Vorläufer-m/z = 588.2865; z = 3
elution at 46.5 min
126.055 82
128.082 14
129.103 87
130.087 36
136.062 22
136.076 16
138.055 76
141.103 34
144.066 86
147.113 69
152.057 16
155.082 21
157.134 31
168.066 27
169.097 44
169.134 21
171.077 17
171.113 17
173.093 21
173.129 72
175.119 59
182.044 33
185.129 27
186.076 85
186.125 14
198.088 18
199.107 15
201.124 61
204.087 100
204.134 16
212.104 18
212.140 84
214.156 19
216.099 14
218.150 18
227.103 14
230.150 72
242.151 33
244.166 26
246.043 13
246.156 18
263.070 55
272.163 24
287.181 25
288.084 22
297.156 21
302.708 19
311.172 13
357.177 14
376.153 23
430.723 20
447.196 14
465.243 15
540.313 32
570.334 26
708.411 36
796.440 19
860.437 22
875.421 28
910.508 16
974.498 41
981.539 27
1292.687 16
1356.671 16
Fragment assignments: 129.10 [y_1-H2O]; 130.09 [y_1-NH3]; 138.06 [oxonium HexNAc fragment]; 144.07 [oxonium HexNAc fragment]; 147.11 [y_1]; 168.07 [oxonium HexNAc-2H2O]; 186.08 [oxonium HexNAc-H2O]; 204.09 [oxonium HexNAc]; 244.17 [y_2]; 263.07 [b_2]; 297.16 [int PAQ]; 376.15 [b_3]; 447.20 [b_4]; 465.24 [int PAPAQ]; 540.31 [y_5]; 708.41 [y_7]; 910.51 [y_9]; 981.54 [y_10]; 1356.67 [Y0]
Putative peptide: DM(ox)IATTPAPAQPK with O-linked sugar of composition HexNAc2 (+406.159 Da); the site is not settled - very likely

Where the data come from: Species in the dataset: Caenorhabditis elegans and Homo sapiens. Cleavage enzyme: trypsin. Instrument: Q Exactive HF, HCD.